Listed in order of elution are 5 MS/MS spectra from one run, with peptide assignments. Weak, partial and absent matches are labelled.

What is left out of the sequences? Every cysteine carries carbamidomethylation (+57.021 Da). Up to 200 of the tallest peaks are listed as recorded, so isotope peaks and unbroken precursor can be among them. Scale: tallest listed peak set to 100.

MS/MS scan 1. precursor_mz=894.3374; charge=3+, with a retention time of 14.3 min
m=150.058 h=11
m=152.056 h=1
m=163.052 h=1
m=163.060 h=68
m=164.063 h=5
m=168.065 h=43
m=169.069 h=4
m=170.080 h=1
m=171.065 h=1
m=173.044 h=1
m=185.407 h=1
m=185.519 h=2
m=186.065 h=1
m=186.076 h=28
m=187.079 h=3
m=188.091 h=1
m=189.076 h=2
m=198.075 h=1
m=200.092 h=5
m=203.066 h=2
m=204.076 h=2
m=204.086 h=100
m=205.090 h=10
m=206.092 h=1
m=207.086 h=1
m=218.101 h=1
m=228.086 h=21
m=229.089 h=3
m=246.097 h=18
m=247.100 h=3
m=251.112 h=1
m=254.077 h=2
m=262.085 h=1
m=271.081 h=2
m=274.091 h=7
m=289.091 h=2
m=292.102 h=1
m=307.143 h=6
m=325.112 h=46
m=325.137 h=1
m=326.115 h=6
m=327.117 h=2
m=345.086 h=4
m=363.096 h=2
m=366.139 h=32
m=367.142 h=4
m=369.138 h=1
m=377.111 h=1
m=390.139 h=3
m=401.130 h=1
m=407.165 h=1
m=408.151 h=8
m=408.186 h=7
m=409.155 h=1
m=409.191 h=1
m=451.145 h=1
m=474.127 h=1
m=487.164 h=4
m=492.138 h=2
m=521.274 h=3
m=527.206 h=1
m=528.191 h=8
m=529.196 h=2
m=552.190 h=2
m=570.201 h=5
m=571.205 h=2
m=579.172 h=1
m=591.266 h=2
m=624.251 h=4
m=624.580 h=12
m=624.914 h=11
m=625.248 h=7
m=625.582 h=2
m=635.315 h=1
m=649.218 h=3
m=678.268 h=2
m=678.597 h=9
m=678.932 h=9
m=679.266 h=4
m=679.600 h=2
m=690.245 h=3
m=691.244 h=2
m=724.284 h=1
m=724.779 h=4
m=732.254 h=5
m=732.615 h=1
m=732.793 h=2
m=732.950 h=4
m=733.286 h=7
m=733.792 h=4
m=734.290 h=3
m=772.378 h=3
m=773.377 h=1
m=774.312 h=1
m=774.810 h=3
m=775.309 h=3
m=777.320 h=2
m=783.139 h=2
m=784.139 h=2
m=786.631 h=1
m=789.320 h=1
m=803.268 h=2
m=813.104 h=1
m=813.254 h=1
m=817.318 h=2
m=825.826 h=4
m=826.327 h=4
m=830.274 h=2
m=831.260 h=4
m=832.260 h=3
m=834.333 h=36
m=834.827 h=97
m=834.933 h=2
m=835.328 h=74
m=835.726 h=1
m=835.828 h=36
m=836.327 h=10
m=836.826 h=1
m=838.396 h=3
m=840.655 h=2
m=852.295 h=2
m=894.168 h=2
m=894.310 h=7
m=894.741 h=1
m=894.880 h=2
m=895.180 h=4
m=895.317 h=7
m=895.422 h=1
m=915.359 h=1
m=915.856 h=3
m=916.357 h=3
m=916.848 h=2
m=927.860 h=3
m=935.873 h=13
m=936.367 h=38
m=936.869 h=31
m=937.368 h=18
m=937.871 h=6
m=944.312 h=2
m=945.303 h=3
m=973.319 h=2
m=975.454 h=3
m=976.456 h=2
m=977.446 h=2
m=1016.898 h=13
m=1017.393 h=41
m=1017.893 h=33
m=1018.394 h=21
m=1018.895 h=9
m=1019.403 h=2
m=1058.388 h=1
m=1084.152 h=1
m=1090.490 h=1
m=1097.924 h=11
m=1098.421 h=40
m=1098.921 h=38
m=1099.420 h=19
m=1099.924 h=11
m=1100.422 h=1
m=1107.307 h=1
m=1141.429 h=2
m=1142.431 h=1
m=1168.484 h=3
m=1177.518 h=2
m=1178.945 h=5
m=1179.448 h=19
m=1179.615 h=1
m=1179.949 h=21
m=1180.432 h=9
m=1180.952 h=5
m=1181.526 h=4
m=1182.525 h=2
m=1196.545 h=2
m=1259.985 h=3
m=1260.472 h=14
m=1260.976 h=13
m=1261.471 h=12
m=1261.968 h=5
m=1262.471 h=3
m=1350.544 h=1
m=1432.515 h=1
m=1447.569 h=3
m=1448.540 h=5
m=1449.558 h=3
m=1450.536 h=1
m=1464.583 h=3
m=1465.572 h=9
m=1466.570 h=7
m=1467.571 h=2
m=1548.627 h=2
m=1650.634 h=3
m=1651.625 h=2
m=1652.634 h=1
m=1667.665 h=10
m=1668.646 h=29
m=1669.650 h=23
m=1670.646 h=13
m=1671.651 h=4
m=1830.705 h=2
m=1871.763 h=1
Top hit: DSCESNHNITCK carrying about 1216 Da of N-glycan of unsettled composition - 0.90
Peak assignments:
m/z 168.065: HexNAc-2H2O
m/z 169.069: HexNAc-2H2O iso1
m/z 186.076: HexNAc-H2O
m/z 187.079: HexNAc-H2O iso1
m/z 203.066: b2
m/z 204.086: HexNAc
m/z 205.090: HexNAc iso1
m/z 206.092: HexNAc iso2
m/z 307.143: y2
m/z 345.086: b3-H2O
m/z 363.096: b3
m/z 366.139: HexHexNAc
m/z 367.142: HexHexNAc iso1
m/z 377.111: internal-SCE
m/z 408.186: y3
m/z 409.191: y3 iso1
m/z 492.138: b4
m/z 521.274: y4
m/z 528.191: Hex2HexNAc
m/z 529.196: Hex2HexNAc iso1
m/z 624.251: Y2 3+
m/z 678.268: Y3 3+
m/z 732.793: Y0 2+
m/z 772.378: y6
m/z 773.377: y6 iso1
m/z 830.274: b7
m/z 834.333: Y1 2+
m/z 935.873: Y2 2+
m/z 944.312: b8
m/z 1016.898: Y3 2+
m/z 1097.924: Y4 2+
m/z 1141.429: b10-NH3
m/z 1142.431: b10-NH3 iso1
m/z 1178.945: Y5 2+
m/z 1464.583: Y0
m/z 1667.665: Y1

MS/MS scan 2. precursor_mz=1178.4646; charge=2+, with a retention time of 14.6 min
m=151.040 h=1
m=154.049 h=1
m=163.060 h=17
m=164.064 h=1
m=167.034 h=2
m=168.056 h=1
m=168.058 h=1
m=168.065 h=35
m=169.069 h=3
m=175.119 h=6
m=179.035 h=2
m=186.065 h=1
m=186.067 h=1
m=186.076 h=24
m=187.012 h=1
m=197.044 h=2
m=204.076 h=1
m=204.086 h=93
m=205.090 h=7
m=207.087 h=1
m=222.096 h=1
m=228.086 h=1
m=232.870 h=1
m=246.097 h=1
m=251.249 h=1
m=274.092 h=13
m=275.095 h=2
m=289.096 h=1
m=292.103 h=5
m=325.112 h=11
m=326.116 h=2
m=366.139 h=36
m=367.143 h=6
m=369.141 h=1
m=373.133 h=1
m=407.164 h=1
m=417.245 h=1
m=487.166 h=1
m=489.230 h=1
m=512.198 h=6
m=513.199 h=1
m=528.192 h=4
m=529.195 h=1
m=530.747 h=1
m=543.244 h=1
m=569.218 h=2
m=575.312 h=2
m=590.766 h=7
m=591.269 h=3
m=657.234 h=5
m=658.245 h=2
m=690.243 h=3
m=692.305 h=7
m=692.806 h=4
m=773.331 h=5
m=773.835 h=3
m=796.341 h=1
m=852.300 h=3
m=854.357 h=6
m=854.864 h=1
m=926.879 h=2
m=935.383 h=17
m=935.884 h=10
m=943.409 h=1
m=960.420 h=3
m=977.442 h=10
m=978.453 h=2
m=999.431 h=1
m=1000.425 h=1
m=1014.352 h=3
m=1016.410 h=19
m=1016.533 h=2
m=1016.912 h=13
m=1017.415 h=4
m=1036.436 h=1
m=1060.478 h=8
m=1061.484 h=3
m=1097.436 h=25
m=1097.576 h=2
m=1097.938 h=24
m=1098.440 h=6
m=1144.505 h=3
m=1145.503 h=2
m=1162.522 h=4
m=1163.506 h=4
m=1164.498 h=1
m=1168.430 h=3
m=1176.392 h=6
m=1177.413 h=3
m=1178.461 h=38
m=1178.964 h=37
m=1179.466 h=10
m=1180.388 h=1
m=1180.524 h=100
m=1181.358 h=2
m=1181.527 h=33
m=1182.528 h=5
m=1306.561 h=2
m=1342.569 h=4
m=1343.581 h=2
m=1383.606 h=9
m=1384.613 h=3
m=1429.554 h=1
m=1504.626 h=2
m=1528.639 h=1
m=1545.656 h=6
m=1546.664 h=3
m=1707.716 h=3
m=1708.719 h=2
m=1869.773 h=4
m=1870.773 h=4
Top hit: CGANGTIER with an N-glycan of about 1378 Da, composition not settled - 0.90
Peak assignments:
m/z 168.065: HexNAc-2H2O
m/z 169.069: HexNAc-2H2O iso1
m/z 175.119: y1
m/z 186.076: HexNAc-H2O
m/z 204.086: HexNAc
m/z 205.090: HexNAc iso1
m/z 289.096: b3
m/z 366.139: HexHexNAc
m/z 367.143: HexHexNAc iso1
m/z 417.245: y3
m/z 489.230: Y0 2+
m/z 528.192: Hex2HexNAc
m/z 529.195: Hex2HexNAc iso1
m/z 575.312: y5
m/z 590.766: Y1 2+
m/z 591.269: Y1 2+ iso1
m/z 692.305: Y2 2+
m/z 692.806: Y2 2+ iso1
m/z 773.331: Y3 2+
m/z 773.835: Y3 2+ iso1
m/z 854.357: Y4 2+
m/z 854.864: Y4 2+ iso1
m/z 935.383: Y5 2+
m/z 935.884: Y5 2+ iso1
m/z 977.442: Y0
m/z 978.453: Y0 iso1
m/z 1178.461: p 2+
m/z 1178.964: p 2+ iso1
m/z 1179.466: p 2+ iso2
m/z 1180.524: Y1
m/z 1181.527: Y1 iso1
m/z 1182.528: Y1 iso2
m/z 1383.606: Y2
m/z 1384.613: Y2 iso1
m/z 1545.656: Y3
m/z 1546.664: Y3 iso1
m/z 1707.716: Y4
m/z 1708.719: Y4 iso1
m/z 1869.773: Y5
m/z 1870.773: Y5 iso1

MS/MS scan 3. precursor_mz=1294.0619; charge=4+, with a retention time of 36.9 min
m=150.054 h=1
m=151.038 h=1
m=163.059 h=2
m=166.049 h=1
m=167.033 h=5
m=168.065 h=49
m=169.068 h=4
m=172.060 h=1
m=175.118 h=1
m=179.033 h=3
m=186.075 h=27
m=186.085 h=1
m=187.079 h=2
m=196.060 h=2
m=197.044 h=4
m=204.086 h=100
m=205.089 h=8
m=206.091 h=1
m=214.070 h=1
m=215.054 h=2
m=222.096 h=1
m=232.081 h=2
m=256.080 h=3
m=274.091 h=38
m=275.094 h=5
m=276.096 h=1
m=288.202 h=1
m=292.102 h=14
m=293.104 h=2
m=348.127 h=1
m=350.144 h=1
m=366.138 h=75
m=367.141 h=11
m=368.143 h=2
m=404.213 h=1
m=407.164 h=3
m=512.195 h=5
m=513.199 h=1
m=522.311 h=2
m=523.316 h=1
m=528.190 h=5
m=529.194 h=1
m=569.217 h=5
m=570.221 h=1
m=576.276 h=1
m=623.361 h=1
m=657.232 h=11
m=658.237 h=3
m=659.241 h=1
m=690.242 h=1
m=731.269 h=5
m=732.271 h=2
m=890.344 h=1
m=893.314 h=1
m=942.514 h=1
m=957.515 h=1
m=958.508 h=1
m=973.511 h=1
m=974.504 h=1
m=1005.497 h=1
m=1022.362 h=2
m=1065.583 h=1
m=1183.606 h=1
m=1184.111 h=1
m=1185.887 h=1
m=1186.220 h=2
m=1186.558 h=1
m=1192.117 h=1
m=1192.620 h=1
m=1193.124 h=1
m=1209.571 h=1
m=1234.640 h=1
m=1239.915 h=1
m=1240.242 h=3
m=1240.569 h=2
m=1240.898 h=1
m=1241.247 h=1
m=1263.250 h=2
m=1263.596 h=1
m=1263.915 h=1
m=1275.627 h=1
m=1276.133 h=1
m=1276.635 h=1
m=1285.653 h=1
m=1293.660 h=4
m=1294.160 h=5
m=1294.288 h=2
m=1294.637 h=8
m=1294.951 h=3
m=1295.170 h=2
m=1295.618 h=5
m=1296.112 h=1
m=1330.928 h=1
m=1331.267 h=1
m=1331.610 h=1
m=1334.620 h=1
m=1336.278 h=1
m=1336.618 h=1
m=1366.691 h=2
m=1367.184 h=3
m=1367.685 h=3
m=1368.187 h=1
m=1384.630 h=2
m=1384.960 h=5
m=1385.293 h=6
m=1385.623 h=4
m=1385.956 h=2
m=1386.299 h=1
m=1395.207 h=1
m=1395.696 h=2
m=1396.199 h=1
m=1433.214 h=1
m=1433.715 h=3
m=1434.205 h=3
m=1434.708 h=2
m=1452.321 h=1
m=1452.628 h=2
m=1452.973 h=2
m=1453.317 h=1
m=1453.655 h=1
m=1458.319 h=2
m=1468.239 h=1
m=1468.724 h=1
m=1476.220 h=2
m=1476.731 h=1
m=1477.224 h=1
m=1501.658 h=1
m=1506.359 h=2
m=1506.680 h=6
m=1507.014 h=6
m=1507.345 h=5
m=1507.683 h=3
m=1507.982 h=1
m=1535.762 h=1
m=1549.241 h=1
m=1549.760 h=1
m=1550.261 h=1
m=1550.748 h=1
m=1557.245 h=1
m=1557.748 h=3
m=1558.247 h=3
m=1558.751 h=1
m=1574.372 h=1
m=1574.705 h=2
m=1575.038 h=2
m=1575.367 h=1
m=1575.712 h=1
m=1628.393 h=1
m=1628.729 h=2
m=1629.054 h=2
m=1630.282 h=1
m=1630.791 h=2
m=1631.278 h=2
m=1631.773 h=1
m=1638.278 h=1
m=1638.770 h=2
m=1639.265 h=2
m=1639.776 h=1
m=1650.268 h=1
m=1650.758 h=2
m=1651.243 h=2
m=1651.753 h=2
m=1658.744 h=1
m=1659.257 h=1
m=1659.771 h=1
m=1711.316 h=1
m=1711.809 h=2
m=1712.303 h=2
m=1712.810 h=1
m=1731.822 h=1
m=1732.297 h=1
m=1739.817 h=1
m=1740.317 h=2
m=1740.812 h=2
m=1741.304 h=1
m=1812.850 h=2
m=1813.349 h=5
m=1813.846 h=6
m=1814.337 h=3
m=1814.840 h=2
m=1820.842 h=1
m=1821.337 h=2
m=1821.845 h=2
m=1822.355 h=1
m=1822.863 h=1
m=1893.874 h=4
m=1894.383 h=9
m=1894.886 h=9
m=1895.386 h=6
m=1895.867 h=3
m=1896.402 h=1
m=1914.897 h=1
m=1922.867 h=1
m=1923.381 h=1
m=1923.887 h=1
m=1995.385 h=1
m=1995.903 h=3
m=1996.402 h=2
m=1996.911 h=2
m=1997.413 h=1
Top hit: unassigned

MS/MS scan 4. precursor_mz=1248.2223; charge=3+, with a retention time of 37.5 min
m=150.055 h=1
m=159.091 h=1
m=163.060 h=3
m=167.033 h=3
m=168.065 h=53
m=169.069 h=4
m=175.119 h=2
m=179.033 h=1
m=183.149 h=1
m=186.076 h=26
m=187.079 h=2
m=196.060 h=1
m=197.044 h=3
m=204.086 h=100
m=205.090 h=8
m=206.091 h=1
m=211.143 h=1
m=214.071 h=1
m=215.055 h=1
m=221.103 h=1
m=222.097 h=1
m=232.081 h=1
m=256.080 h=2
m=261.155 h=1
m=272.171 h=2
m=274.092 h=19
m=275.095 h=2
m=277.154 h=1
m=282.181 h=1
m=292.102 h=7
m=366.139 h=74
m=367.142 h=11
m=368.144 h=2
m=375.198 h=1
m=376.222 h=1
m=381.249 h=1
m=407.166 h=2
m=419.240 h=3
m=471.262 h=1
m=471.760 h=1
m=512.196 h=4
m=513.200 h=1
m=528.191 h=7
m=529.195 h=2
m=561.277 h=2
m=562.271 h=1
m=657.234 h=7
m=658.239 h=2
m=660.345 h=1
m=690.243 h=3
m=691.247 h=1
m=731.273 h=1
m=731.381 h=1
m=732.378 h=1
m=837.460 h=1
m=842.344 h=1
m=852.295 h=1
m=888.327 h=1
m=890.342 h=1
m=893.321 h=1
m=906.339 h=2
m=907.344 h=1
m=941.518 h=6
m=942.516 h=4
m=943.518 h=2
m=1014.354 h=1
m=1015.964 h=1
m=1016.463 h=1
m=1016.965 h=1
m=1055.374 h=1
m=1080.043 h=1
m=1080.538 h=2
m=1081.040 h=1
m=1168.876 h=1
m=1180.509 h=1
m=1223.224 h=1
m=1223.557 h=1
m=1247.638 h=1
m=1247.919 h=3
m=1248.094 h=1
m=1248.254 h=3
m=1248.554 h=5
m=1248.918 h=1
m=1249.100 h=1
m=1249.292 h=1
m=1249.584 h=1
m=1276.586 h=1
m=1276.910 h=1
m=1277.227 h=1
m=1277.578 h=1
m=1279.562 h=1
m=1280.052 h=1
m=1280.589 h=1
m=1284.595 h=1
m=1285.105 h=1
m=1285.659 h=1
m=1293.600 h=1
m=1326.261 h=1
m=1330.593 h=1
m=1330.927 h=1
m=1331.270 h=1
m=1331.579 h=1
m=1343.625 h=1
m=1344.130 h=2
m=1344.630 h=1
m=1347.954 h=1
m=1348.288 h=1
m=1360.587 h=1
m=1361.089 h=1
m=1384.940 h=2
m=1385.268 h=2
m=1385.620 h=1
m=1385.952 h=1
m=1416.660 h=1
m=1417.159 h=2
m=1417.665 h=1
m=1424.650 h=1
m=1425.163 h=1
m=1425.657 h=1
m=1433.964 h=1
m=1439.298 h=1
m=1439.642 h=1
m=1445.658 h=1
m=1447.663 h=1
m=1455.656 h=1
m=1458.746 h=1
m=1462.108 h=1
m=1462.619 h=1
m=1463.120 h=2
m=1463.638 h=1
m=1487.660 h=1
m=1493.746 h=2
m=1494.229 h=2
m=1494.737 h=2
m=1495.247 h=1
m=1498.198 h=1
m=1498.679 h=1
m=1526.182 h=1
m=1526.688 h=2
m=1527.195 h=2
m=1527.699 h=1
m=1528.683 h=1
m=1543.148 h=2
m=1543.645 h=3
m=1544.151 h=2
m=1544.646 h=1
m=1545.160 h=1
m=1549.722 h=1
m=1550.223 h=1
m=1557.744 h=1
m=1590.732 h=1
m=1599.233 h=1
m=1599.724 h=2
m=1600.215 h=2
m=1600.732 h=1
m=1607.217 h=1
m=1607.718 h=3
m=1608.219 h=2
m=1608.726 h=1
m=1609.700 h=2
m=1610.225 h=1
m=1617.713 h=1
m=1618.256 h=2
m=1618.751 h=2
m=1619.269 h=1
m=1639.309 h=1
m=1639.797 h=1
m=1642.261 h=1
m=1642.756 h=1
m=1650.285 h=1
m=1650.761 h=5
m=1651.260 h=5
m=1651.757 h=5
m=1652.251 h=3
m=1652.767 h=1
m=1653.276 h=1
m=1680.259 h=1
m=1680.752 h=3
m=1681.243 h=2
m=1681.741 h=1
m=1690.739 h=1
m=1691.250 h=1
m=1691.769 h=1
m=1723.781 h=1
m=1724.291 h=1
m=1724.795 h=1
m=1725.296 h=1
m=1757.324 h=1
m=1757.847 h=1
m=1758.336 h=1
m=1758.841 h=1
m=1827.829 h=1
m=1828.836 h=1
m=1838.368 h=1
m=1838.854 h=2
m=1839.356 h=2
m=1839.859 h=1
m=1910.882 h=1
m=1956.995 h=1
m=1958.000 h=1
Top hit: no reliable match

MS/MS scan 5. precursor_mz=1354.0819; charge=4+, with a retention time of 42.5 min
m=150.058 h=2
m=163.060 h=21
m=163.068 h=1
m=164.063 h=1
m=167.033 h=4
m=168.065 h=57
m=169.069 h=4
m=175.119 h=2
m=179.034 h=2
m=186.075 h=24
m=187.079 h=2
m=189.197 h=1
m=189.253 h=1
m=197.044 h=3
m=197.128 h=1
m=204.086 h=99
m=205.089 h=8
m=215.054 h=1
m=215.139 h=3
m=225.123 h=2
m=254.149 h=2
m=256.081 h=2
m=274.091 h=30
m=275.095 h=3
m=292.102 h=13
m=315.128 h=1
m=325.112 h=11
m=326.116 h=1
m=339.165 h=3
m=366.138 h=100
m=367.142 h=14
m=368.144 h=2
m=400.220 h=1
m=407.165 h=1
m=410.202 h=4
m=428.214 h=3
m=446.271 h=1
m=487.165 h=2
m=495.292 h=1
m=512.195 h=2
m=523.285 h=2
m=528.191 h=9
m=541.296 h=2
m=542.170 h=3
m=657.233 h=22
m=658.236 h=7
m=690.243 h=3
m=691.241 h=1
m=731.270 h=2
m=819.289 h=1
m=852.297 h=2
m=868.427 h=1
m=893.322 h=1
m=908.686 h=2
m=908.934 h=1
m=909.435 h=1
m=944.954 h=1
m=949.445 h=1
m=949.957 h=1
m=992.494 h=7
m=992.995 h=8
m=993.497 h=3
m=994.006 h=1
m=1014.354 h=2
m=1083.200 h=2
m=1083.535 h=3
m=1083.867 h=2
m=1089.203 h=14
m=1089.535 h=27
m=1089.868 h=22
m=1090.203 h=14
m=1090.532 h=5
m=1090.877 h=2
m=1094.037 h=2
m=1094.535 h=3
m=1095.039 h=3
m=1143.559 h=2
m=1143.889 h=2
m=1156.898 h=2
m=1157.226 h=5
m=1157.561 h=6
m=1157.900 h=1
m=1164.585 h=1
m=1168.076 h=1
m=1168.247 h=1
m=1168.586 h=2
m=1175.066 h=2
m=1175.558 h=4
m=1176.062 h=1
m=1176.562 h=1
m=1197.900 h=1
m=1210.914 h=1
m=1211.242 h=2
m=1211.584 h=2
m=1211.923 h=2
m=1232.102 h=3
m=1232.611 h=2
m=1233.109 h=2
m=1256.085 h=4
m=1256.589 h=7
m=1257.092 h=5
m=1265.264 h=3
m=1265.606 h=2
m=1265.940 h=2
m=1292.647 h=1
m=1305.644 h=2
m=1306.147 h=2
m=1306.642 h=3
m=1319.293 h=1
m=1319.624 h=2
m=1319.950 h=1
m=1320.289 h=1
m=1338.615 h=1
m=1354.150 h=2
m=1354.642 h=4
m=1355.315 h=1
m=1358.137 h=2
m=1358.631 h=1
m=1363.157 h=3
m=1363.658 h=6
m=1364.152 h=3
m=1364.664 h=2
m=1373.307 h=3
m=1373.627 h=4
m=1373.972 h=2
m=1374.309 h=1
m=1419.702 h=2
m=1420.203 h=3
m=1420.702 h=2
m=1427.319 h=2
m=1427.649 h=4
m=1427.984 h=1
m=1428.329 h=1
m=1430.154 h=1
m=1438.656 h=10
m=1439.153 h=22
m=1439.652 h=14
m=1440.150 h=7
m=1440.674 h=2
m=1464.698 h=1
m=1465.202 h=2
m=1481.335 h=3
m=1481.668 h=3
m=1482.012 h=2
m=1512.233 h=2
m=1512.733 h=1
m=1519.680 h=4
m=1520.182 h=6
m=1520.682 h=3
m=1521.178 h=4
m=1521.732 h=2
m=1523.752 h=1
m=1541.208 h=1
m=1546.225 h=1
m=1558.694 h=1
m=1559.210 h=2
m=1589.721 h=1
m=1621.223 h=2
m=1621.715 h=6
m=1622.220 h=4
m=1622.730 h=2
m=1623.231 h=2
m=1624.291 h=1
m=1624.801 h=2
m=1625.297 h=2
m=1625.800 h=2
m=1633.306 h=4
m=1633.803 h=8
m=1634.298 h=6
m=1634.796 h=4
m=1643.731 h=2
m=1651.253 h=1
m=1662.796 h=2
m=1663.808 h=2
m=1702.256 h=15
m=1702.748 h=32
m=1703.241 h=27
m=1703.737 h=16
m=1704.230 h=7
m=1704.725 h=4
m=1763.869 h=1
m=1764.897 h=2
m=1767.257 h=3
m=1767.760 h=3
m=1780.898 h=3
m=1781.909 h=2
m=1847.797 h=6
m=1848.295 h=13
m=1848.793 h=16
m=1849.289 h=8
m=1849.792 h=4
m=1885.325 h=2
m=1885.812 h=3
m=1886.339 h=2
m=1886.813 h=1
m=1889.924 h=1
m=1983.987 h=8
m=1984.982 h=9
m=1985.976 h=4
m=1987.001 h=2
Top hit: no confident match

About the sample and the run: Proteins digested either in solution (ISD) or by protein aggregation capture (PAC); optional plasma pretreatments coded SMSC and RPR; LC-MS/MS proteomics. Cleavage enzyme: trypsin. Fragmented using HCD.